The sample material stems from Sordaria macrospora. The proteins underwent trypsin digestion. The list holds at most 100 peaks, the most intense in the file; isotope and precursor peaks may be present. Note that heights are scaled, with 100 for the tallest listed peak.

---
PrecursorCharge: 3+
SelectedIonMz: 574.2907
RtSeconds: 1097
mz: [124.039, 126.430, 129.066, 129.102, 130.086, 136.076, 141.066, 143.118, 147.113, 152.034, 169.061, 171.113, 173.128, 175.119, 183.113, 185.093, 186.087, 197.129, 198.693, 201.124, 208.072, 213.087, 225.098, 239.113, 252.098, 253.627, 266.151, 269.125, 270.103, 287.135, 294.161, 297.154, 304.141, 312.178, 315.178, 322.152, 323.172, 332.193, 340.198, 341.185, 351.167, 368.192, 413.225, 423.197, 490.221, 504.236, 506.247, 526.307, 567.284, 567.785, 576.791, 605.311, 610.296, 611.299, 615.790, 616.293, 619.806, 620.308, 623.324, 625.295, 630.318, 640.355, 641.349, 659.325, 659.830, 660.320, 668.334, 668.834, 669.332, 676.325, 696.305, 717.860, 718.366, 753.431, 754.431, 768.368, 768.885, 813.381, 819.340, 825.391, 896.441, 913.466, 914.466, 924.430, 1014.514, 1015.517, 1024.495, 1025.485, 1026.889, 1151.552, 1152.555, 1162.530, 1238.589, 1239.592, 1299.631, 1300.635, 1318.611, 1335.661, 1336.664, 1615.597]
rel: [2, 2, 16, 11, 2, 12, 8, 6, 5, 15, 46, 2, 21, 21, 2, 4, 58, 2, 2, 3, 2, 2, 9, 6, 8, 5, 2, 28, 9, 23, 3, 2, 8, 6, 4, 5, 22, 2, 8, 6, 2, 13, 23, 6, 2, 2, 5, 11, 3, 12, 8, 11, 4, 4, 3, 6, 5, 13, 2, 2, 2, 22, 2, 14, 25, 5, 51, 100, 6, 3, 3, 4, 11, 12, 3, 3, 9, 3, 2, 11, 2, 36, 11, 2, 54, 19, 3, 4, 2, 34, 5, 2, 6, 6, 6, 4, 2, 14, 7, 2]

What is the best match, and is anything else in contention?
- GQTVPSHTC[Carbamidomethyl]LNLTHR (confidence 99%)

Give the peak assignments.
175.119 y(1) +R
312.178 y(2) +H
413.225 y(3) +T
526.307 y(4) +L
640.355 y(5) +N
753.431 y(6) +L
913.466 y(7) +C[Carbamidomethyl]
1014.514 y(8) +T
619.806 y(10)++ +SH
1335.661 y(11) +P
668.334 y(11)++
717.860 y(12)++ +V
186.087 b(2) +GQ
287.135 b(3) +T
623.324 y(5)-NH3
896.441 y(7)-NH3
567.284 y(9)-H2O++
659.325 y(11)-H2O++
169.061 b(2)-NH3
269.125 b(3)-H2O
368.192 b(4)-H2O
173.128 int(TV-CO)
183.113 int(TV-H2O)
185.093 int(PS)
197.129 int(VP)
201.124 int(TV)
225.098 int(SH)
239.113 int(HT)
304.141 int(PSH-H2O)
322.152 int(PSH)
423.197 int(PSHT)
754.431 y(6) 13C
914.466 y(7) 13C
1015.517 y(8) 13C
1336.664 y(11) 13C
Apparently also in the isolation window: HRPDVYGLATTNGTHATGDGQK, charge 4, m/z 574.78; its peaks: y(1) 147.113, y(3) 332.193, b(4) 506.247, b(5) 605.311, y(7) 676.325, y(8) 813.381